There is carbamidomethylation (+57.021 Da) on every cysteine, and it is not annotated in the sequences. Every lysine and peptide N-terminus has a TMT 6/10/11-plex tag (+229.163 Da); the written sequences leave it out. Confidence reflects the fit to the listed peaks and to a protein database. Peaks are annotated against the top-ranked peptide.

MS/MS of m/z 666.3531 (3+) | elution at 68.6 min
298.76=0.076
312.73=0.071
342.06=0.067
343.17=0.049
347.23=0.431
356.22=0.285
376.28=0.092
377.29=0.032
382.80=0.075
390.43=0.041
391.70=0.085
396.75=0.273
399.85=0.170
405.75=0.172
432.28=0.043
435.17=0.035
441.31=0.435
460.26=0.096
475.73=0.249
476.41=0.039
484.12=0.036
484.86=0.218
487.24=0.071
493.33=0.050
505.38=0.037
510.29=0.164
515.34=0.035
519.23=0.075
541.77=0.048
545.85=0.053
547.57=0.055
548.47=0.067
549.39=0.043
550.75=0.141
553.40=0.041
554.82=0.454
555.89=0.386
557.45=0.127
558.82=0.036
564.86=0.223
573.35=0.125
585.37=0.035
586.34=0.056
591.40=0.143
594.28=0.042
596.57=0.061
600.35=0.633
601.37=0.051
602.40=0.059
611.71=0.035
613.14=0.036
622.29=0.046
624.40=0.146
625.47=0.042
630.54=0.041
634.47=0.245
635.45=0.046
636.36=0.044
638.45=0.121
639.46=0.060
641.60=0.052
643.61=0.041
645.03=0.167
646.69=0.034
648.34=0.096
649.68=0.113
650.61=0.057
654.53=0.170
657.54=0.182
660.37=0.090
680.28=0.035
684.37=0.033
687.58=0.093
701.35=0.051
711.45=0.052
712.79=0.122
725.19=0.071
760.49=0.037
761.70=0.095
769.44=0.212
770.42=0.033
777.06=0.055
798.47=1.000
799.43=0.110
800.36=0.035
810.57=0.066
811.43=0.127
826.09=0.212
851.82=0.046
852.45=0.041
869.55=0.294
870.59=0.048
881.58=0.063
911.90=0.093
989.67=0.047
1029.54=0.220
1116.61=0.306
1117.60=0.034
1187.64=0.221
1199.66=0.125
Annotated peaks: 347.23 [y3]; 356.22 [b5^2+]; 399.85 [y7^2+]; 405.75 [b6^2+]; 441.31 [b7^2+]; 460.26 [y4]; 484.86 [b8^2+]; 515.34 [y9^2+]; 558.82 [y10^2+]; 564.86 [b9^2+]; 573.35 [y5]; 591.40 [b10-H2O^2+]; 600.35 [b10^2+]; 624.40 [b4]; 625.47 [b4 iso1]; 660.37 [precursor-H2O^3+]; 684.37 [y6-NH3]; 687.58 [y13^2+]; 701.35 [y6]; 711.45 [b5]; 712.79 [b12^2+]; 769.44 [b13^2+]; 798.47 [y7]; 810.57 [b6]; 826.09 [b14^2+]; 869.55 [y8]; 870.59 [y8 iso1]; 881.58 [b7]; 911.90 [b16^2+]; 1029.54 [y9]; 1116.61 [y10]; 1117.60 [y10 iso1]; 1187.64 [y11]; 1199.66 [b10]
Call: LGSHSVASCAPQLLGDR
Probability correct: 99%
Modifications: only the fixed ones | Monoisotopic mass: 1996.0363 Da | Intensity explained: 53% | Backbone bonds with an ion: 12 of 16 | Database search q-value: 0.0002 | Source protein: Zinc finger CCCH domain-containing protein 3 (ZC3H3, Q8IXZ2) | Protein positions: 247-263 | Taxon: Homo sapiens | Measured neutral mass: 1996.037 Da | Stretches of unproven order: L1-H4, G15-D16

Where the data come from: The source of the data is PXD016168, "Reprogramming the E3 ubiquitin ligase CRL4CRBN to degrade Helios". Organism of origin: Homo sapiens. Recorded for this sample: run type: fraction series; strain: Jurkat; material: cells; health: T-cell acute lymphoblastic leukemia cell line; time: 4 hours; tmt channels: vehicle (DMSO) x3, ALV1 1 µM, ALV2 1 µM; fraction: 9. The digestion used trypsin. Mass spectrometer Orbitrap Fusion Lumos, fragmentation CID. Fragment masses are of low resolution, good to about 0.5 m/z.